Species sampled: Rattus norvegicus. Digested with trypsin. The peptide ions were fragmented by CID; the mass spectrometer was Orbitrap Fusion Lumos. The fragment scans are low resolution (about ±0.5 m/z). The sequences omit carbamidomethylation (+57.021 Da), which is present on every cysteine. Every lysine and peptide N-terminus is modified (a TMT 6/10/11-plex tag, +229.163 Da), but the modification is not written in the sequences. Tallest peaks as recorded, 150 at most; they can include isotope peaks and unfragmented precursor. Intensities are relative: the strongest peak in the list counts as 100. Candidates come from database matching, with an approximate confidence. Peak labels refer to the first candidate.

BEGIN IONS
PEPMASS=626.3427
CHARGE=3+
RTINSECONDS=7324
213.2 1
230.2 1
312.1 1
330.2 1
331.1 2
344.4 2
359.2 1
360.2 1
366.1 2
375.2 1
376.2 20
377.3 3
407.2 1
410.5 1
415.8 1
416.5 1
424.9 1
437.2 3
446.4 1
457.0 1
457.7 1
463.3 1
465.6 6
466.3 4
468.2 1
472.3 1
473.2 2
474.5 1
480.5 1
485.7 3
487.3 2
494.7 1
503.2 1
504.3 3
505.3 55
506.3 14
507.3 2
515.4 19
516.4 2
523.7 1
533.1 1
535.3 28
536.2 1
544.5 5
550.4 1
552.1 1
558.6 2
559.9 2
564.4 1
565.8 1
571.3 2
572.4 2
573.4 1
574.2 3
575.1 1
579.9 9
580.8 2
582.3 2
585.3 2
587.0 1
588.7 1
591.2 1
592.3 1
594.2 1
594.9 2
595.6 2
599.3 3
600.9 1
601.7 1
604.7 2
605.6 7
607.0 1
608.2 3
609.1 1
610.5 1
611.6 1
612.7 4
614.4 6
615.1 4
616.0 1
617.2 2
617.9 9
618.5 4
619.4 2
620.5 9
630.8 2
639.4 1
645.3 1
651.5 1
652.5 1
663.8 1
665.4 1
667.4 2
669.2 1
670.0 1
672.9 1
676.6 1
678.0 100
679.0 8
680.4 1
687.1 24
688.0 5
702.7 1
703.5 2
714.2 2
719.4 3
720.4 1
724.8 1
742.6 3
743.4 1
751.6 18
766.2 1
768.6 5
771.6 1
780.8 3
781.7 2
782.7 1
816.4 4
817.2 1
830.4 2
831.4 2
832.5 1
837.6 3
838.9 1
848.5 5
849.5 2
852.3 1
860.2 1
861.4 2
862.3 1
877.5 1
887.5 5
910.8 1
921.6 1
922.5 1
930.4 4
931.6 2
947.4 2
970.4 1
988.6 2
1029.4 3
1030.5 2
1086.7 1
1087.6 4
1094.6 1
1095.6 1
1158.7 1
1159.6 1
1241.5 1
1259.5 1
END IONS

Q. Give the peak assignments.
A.
376.2 y1 +K
505.3 y2 +E
618.5 y3 +L
719.4 y4 +T
848.5 y5 +E
595.6 y8²⁺ +NQV
574.2 b3 +CIA
930.4 b6 +NNQ
1029.4 b7 +V
515.4 b7²⁺
579.9 b8²⁺ +E
687.1 b10²⁺ +TL
751.6 b11²⁺ +E
487.3 y2-H2O
678.0 b10-H2O²⁺
620.5 prec-H2O³⁺
377.3 y1 M+1
506.3 y2 M+1
575.1 b3 M+1
619.4 y3 M+1
720.4 y4 M+1
849.5 y5 M+1
931.6 b6 M+1
1030.5 b7 M+1

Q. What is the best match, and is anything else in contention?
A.
1) CIANNQVETLEK	0.99